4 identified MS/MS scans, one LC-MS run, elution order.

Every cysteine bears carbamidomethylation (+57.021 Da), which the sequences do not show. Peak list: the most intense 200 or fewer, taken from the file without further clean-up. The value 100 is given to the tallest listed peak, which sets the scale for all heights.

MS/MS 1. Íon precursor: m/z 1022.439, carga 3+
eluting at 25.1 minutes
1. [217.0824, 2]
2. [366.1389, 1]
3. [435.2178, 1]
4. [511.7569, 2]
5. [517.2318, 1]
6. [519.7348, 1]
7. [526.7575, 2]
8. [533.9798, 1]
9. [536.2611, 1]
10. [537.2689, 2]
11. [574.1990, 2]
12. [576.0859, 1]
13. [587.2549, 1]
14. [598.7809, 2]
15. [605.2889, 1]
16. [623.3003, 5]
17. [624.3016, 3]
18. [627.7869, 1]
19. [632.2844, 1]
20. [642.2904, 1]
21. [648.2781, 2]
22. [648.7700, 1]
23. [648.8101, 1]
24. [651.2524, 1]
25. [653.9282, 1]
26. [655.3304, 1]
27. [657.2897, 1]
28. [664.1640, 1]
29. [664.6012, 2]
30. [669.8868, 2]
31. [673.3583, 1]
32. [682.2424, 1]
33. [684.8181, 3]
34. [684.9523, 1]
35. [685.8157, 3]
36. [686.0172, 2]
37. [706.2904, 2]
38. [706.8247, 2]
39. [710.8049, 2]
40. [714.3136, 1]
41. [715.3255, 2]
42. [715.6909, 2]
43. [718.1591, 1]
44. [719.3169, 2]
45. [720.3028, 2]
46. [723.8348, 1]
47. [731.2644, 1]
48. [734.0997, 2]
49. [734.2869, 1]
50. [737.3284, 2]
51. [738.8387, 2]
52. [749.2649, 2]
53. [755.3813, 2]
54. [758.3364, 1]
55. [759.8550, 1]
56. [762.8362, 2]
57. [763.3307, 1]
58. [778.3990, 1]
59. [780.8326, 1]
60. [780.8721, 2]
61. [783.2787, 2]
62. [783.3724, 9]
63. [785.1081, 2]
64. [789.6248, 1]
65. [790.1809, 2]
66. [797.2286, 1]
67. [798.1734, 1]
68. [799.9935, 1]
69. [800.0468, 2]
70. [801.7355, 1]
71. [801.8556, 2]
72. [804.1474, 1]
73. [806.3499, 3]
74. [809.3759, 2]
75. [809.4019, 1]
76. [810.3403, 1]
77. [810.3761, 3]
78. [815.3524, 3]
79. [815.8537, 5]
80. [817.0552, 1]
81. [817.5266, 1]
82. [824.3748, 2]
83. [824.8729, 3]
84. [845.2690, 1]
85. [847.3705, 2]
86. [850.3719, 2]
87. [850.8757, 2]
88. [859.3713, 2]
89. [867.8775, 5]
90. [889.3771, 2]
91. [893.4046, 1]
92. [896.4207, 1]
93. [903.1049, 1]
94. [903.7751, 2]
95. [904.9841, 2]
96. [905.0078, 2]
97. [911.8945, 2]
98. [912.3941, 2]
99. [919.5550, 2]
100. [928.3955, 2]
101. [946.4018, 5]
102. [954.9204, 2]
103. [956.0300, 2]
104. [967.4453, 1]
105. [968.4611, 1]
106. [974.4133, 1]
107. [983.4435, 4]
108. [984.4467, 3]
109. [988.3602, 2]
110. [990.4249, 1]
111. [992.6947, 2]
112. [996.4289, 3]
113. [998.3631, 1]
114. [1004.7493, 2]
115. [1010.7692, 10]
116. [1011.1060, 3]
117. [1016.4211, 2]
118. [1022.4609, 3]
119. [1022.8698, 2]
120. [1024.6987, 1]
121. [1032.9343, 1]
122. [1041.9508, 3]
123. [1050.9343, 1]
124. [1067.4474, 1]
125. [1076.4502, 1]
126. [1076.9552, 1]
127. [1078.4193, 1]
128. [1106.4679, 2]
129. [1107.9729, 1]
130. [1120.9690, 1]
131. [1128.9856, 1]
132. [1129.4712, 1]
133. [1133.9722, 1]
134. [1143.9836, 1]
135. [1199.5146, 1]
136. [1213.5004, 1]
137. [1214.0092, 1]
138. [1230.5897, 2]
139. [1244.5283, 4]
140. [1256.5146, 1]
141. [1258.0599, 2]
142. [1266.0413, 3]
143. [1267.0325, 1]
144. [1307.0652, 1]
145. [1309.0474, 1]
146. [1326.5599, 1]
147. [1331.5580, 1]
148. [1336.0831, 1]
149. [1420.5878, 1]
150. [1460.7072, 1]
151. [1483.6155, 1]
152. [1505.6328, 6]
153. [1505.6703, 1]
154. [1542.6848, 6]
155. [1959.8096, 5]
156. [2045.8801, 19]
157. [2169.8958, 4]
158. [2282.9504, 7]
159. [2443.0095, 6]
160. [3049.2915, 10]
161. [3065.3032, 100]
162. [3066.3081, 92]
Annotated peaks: 435.2178 y5 | 536.2611 y6 +T | 623.3003 y7 +S | 809.3759 y8 +W | 896.4207 y9 +S | 983.4435 y10 +S | 1244.5283 y13 +SSS | 1331.5580 y14 +S | 1505.6328 y16 +SS | 2282.9504 y25 | 1483.6155 y31^2+ | 655.3304 b6 | 783.3724 b7 +Q | 967.4453 b9 +PS | 737.3284 b15^2+ | 824.3748 b17^2+ +SS | 867.8775 b18^2+ +S | 954.9204 b20^2+ +SS | 1041.9508 b22^2+ +SS | 2169.8958 b23 +S | 1128.9856 b24^2+ +S | 2443.0095 b25 +W | 605.2889 y7-18 | 657.2897 y14-18^2+ | 990.4249 y22-18^2+ | 684.8181 b14-18^2+ | 1542.6848 b16-18 | 815.3524 b17-18^2+ | 815.8537 b17-17^2+ | 859.3713 b18-17^2+ | 946.4018 b20-17^2+ | 1032.9343 b22-18^2+ | 1076.4502 b23-18^2+ | 1213.5004 b25-17^2+ | 1256.5146 b26-18^2+ | 1307.0652 b27-18^2+ | 755.3813 a7 | 1016.4211 precursor-18^3+ | 3065.3032 precursor | 624.3016 y7 M+1 | 824.8729 b17^2+ M+1 | 984.4467 y10 M+1 | 1076.9552 b23-18^2+ M+1 | 1214.0092 b25-17^2+ M+1 | 3066.3081 precursor M+1
Best hit: VPGTHYQPSTSGSSSSSSSSSSSSWSTGSGSK - 0.90
Formula: C123H189N37O55
Calculated monoisotopic mass: 3064.3130 Da
Backbone bonds with an ion: 16 of 31
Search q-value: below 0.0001
Protein: Fibrinogen alpha chain (LOC106578169, A0A1S3N9Y0)
Observed mass: 3064.295 Da

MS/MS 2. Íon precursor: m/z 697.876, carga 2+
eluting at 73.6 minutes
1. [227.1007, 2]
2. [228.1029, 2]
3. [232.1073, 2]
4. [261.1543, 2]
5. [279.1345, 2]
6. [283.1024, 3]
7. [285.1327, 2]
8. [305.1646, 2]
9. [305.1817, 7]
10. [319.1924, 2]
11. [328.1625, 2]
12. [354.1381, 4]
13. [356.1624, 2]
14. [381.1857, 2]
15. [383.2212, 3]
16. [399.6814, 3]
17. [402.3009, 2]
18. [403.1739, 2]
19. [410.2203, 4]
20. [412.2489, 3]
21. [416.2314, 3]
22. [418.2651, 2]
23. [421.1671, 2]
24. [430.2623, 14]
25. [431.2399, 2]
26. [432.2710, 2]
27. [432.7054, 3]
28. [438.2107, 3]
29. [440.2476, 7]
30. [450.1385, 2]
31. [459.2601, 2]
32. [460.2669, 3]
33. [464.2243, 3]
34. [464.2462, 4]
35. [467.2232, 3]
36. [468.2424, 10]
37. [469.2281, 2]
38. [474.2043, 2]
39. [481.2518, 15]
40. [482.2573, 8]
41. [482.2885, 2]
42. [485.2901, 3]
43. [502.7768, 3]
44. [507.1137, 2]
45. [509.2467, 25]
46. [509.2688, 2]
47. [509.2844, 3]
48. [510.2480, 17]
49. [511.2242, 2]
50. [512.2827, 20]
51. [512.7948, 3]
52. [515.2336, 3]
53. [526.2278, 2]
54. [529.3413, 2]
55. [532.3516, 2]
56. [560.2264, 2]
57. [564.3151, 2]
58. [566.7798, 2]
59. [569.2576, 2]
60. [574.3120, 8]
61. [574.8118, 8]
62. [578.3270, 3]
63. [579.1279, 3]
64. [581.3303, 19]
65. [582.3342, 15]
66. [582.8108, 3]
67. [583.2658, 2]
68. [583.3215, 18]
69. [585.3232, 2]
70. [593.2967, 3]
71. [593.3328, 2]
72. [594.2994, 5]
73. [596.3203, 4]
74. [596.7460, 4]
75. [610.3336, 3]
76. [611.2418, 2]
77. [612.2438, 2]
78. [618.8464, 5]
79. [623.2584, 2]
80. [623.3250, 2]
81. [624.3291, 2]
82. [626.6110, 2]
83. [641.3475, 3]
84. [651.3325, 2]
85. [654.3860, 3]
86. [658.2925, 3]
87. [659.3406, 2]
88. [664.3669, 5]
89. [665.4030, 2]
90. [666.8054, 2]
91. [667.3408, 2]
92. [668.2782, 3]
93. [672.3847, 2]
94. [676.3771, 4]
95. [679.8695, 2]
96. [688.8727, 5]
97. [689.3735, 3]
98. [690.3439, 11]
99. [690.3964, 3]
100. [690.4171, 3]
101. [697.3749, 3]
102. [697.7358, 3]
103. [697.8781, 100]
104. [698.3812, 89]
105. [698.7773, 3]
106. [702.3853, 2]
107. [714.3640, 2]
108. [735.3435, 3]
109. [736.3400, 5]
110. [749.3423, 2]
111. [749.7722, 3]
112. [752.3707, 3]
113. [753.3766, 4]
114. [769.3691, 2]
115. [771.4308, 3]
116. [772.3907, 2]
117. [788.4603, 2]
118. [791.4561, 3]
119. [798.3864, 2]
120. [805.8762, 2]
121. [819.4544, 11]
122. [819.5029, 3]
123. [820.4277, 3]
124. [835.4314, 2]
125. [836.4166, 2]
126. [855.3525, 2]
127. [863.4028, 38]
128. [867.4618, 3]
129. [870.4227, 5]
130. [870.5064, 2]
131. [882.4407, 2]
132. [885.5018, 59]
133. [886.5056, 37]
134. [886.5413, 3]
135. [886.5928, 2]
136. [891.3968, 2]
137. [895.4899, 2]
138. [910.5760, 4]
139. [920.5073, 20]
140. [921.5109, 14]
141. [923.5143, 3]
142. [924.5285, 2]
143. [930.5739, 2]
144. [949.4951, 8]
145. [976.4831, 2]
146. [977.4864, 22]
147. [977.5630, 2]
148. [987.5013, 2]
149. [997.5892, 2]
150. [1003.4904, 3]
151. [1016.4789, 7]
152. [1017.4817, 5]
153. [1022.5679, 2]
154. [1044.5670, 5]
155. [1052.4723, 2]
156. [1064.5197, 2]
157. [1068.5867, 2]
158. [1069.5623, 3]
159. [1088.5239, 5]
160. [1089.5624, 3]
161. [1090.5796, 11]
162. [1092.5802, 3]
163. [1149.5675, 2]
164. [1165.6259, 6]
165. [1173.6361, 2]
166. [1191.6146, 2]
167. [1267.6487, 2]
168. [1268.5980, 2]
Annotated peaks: 305.1817 y3 +TGK | 418.2651 y4 +I | 788.4603 y7 +EQL | 885.5018 y8 +P | 1022.5679 y9 +H | 585.3232 y10^2+ +F | 736.3400 b6 | 432.7054 b7^2+ +Q | 977.4864 b8 +L | 1090.5796 b9 +I | 1191.6146 b10 +T | 596.3203 b10^2+ | 771.4308 y7-17 | 502.7768 y9-18^2+ | 356.1624 b3-17 | 949.4951 a8 | 688.8727 precursor-18^2+ | 697.8781 precursor^2+ | 581.3303 int(PEQLI) | 582.3342 int(PEQLI) M+1 | 689.3735 precursor-18^2+ M+1 | 698.3812 precursor^2+ M+1 | 886.5056 y8 M+1
Best hit: QPFHPEQLITGK - 0.98
Formula: C64H99N17O18
Calculated monoisotopic mass: 1393.7354 Da
Backbone bonds with an ion: 9 of 11
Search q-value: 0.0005
Protein: Tubulin alpha chain (GSONMT00037363001, A0A060YER0)
Observed mass: 1393.737 Da

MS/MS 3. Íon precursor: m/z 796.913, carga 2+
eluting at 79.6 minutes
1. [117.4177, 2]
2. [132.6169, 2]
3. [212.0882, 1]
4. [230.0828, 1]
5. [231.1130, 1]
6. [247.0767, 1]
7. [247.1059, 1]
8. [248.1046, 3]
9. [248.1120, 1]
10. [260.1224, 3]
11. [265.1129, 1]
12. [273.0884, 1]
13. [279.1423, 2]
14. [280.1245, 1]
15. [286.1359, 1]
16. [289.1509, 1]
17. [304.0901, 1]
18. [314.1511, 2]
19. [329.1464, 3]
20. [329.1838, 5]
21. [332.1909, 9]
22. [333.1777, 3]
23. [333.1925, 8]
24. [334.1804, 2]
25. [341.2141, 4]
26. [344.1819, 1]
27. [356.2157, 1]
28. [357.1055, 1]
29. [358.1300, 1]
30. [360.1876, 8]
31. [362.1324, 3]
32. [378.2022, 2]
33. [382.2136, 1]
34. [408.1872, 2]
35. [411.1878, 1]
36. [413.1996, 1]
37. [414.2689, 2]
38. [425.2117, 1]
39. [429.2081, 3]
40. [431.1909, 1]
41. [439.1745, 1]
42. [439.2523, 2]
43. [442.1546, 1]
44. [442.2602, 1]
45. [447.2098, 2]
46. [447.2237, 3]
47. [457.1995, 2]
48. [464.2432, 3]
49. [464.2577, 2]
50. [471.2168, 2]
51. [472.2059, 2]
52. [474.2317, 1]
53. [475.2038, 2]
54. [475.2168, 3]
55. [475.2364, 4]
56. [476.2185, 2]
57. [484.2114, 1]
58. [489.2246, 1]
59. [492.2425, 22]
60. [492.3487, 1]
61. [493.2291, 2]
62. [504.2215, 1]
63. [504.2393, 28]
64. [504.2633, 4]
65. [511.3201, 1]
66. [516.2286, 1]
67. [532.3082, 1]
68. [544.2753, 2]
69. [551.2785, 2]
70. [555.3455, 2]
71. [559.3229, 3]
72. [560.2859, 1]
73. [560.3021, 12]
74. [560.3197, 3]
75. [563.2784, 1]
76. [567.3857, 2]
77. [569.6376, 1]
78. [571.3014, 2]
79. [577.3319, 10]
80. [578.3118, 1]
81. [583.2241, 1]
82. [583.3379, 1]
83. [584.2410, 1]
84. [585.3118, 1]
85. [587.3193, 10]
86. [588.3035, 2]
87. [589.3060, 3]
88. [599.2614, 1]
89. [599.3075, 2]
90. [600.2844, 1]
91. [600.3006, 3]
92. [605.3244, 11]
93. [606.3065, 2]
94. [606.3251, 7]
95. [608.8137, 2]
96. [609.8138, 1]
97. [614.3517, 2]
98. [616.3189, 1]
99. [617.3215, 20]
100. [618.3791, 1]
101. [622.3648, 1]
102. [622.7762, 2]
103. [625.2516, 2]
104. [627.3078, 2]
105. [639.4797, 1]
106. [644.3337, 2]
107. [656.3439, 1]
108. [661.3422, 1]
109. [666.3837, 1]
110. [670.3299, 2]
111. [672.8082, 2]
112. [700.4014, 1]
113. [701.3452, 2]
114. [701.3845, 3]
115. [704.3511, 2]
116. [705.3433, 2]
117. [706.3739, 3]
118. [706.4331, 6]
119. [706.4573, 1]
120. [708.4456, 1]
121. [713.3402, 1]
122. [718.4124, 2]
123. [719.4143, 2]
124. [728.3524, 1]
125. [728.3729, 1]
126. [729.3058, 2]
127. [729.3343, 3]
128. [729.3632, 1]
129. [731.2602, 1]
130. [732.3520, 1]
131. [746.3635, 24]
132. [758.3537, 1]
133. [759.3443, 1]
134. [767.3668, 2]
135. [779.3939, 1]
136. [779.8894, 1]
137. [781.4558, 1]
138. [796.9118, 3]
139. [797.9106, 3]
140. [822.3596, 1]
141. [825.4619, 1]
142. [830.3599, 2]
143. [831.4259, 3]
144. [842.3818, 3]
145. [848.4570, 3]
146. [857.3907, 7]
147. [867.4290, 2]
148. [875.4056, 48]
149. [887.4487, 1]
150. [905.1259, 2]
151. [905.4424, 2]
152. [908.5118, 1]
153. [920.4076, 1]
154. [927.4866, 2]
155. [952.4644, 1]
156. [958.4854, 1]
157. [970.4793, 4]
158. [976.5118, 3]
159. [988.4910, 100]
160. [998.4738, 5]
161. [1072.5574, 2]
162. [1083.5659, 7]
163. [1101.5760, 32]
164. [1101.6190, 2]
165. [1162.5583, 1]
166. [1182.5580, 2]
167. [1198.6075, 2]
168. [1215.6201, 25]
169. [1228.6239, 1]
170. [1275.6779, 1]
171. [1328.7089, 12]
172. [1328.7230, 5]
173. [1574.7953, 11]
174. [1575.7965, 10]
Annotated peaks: 332.1909 y3 +GQK | 447.2237 y4 +D | 504.2393 y5 +G | 617.3215 y6 +L | 746.3635 y7 +E | 875.4056 y8 +E | 988.4910 y9 +L | 1101.5760 y10 +I | 1215.6201 y11 +N | 1328.7089 y12 +L | 265.1129 b2 +YT | 378.2022 b3 +L | 492.2425 b4 +N | 605.3244 b5 +I | 718.4124 b6 +L | 429.2081 y4-18 | 599.3075 y6-18 | 600.3006 y6-17 | 728.3524 y7-18 | 729.3343 y7-17 | 857.3907 y8-18 | 970.4793 y9-18 | 1083.5659 y10-18 | 1198.6075 y11-17 | 656.3439 y12-17^2+ | 706.3739 y13-18^2+ | 247.1059 b2-18 | 360.1876 b3-18 | 474.2317 b4-18 | 475.2168 b4-17 | 587.3193 b5-18 | 588.3035 b5-17 | 700.4014 b6-18 | 701.3845 b6-17 | 958.4854 b8-18 | 1072.5574 b9-17 | 577.3319 a5 | 796.9118 precursor^2+ | 341.2141 int(LNI) | 356.2157 int(ILE) | 606.3251 b5 M+1
Best hit: YTLNILEELGDGQK - 0.99
Formula: C70H113N17O25
Calculated monoisotopic mass: 1591.8094 Da
Backbone bonds with an ion: 10 of 13
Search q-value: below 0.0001
Observed mass: 1591.811 Da

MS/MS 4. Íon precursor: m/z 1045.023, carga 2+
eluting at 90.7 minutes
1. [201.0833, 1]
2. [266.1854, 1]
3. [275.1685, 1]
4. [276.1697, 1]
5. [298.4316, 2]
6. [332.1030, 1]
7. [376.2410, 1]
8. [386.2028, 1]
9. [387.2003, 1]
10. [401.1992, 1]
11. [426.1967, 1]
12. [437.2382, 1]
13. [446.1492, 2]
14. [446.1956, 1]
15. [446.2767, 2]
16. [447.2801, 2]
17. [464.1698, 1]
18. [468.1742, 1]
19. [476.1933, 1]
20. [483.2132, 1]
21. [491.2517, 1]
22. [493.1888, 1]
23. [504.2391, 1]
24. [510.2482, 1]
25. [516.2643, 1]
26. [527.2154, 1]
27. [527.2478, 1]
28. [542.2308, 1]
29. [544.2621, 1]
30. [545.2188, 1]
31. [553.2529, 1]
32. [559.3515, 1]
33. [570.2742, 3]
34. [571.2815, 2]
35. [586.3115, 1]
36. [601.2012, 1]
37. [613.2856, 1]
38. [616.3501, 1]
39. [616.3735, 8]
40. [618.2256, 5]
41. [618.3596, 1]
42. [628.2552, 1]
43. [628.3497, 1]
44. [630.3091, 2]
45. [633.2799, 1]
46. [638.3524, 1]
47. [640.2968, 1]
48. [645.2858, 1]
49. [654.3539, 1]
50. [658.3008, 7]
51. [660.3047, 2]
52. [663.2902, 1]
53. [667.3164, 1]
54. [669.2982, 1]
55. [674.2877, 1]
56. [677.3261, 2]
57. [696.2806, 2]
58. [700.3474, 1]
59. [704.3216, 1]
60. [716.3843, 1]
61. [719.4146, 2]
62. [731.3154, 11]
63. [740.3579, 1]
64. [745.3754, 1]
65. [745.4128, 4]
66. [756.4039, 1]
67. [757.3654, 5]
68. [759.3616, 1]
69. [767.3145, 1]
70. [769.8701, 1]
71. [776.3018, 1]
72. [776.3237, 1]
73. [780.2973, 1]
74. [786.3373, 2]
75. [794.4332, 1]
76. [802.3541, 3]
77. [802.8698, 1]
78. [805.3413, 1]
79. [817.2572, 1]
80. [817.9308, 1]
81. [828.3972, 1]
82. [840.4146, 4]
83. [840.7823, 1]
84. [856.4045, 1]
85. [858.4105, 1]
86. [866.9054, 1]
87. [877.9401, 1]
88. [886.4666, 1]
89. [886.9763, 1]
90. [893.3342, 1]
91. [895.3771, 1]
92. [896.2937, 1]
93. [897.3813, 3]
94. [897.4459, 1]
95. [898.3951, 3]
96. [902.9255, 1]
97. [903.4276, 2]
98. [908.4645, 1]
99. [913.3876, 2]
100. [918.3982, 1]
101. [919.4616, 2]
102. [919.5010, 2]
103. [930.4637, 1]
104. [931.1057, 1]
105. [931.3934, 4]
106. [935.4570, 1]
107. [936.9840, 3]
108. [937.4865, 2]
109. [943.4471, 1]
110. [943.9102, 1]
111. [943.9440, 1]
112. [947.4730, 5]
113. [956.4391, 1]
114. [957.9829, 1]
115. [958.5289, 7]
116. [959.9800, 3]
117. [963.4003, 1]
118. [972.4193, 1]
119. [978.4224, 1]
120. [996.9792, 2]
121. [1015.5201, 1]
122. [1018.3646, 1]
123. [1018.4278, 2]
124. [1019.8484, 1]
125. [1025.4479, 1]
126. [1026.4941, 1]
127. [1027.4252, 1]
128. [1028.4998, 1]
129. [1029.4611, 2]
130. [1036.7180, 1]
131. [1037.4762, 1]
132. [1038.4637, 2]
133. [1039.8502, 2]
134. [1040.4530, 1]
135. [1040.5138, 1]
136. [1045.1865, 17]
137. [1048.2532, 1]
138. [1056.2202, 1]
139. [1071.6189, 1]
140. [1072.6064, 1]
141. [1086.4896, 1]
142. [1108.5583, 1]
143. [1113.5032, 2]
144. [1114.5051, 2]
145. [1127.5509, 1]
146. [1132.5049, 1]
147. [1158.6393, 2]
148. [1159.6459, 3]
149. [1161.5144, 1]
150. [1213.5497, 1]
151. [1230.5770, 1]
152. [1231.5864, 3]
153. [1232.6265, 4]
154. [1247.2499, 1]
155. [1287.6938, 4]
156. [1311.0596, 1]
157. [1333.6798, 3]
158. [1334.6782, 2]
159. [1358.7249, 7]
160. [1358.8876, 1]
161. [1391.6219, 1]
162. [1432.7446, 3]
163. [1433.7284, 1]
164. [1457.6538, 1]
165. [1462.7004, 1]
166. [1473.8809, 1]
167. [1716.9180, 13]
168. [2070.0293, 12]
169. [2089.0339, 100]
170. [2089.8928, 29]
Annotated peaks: 446.2767 y4 | 559.3515 y5 +L | 616.3735 y6 +G | 745.4128 y7 +E | 958.5289 y9 +VN | 1071.6189 y10 +L | 1158.6393 y11 +S | 1287.6938 y12 +E | 1358.7249 y13 +A | 886.4666 y17^2+ | 936.9840 y18^2+ +T | 618.2256 b6 | 731.3154 b7 +I | 802.3541 b8 +A | 931.3934 b9 +E | 1018.4278 b10 +S | 1230.5770 b12 +LV | 877.9401 y17-17^2+ | 601.2012 b6-17 | 913.3876 b9-18 | 1113.5032 b11-18 | 1213.5497 b12-17 | 2089.0339 precursor | 886.9763 y17^2+ M+1 | 937.4865 y18^2+ M+1 | 1114.5051 b11-18 M+1 | 1159.6459 y11 M+1
Best hit: DTTGENIAESLVNEGLATVR - 0.99
Formula: C86H145N25O35
Calculated monoisotopic mass: 2088.0335 Da
Backbone bonds with an ion: 13 of 19
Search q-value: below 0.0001
Observed mass: 2088.031 Da
Further peaks fit a co-eluting peptide: VNDDTIVTWVNDTLTQAGK, charge 2, m/z 1045.52; its peaks: 275.1685 y3 | 545.2188 b5 | 658.3008 b6 | 757.3654 b7 | 858.4105 b8 | 947.4730 y9 | 1232.6265 y11 | 1432.7446 y13

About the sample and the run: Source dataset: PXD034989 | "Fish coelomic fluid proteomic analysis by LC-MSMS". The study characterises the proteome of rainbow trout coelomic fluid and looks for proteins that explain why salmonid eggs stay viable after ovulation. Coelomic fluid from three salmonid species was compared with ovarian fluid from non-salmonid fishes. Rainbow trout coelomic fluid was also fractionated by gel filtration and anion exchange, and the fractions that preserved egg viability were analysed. The digest was prepared with trypsin. Mass spectrometer used: timsTOF Pro.